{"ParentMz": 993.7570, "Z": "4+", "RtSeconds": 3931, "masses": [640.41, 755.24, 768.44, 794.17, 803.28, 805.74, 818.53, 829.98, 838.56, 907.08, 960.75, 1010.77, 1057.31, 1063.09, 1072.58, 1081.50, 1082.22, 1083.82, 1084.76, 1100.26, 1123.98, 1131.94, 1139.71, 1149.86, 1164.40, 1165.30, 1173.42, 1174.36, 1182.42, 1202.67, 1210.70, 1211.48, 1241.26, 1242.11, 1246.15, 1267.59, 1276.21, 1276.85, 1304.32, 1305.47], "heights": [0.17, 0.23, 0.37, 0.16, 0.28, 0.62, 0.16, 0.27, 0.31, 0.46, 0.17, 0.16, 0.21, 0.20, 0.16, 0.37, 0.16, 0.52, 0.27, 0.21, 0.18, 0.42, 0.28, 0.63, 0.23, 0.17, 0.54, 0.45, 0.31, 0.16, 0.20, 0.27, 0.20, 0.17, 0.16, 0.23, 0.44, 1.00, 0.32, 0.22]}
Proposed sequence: DRNVVFSPYGVASVLAMLQLTTGGETQQQIQAAM(+15.99)GFK (85%)
Modifications: oxidation on M34
Molecular formula: C174H279N47O55S2
Bond coverage: 12 of 36
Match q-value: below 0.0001
Stretches of unproven order: D1-S7, P8-V14, Q19-L20, G24-I30, A32-K37
Assignments: 640.41 y6+, 768.44 y7+, 803.28 b15++, 818.53 b7+, 838.56 b16++, 960.75 b18++, 1081.50 b20++, 1083.82 y20++, 1131.94 b21++, 1182.42 b22++, 1210.70 b23++, 1241.26 y23++

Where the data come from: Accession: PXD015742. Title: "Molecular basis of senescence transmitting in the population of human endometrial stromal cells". The sample originates from Homo sapiens. Sample conditions: strain: endometrial stromal cells from menstrual blood; material: conditioned medium (secretome); treatment: sublethal H2O2 oxidative stress (senescent); time: 7 days after oxidative stress; medium: serum-free DMEM/F12, 16 h conditioning. Digested with trypsin. Instrument of acquisition: LTQ Orbitrap Velos. MS2 resolution: low (0.5 m/z tolerance).